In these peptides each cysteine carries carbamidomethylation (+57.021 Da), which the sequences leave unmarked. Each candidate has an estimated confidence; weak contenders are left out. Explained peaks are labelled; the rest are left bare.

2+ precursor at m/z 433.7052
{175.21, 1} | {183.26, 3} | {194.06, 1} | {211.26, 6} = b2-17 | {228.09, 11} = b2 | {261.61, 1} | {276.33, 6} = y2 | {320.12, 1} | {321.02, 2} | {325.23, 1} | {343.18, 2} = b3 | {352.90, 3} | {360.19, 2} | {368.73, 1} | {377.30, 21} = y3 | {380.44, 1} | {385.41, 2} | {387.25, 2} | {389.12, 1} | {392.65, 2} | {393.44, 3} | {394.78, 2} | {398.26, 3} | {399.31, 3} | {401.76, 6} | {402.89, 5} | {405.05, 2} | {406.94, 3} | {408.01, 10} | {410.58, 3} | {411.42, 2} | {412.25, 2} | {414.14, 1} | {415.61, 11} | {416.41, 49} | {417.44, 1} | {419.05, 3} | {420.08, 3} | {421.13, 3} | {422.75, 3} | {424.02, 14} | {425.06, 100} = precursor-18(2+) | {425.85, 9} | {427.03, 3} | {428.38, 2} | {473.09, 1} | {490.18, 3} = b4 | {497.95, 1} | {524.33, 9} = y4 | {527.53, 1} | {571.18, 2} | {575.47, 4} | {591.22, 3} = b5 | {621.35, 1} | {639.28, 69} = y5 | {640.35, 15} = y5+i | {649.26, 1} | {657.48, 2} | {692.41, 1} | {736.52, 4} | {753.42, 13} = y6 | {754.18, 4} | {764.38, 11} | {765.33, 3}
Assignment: LNDM(ox)TTR
Assignment confidence: 0.99
Molecular formula: C33H59N11O14S | Calculated monoisotopic mass: 865.3964 Da | Precursor mass error: -0.6 ppm | Matched intensity: 55% | Stretches of unproven order: T6-R7

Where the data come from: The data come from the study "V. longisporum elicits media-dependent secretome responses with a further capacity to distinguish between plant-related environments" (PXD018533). Origin (species): Verticillium longisporum. Conditions of this sample: strain: Vl43; material: culture supernatant (exoproteome); medium: simulated xylem medium; time: 4 days in test medium after 4 days pre-culture. Peptides were generated by digestion with trypsin. Data were collected with CID fragmentation on LTQ Orbitrap Velos. The fragment scans are low resolution (about ±0.5 m/z).